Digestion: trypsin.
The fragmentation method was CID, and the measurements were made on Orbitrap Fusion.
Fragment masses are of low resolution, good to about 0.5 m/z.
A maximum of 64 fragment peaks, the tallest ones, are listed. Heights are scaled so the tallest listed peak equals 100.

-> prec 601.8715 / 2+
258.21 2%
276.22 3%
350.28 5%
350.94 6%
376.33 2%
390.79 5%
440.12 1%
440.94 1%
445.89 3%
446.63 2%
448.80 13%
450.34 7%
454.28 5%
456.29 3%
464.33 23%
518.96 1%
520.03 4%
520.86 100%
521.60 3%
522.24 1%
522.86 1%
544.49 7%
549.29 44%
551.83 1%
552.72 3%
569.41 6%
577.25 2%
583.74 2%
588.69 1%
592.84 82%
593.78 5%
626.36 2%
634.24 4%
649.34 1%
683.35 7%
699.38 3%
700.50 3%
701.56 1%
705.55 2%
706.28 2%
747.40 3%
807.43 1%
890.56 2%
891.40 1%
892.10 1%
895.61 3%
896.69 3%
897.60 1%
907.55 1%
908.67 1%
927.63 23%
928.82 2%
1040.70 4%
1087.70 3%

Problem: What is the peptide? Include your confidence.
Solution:
1. [+229.1629]-LLLGGPFLGS, very high

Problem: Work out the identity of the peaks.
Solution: 276.22 -> y3 | 456.29 -> b2 | 569.41 -> b3 | 577.25 -> y6 | 592.84 -> parent-H2O++ | 634.24 -> y7 | 683.35 -> b5 | 747.40 -> y8 | 927.63 -> b7 | 928.82 -> b7 isotope | 1040.70 -> b8

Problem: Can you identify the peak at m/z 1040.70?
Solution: The ion b8 accounts for m/z 1040.70: the first 8 residues (LLLGGPFL), charge 1+.

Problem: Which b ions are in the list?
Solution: b2, b3, b5, b7 and b8.

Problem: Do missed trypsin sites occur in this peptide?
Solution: None.

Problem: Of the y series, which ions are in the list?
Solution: y3, y6, y7 and y8.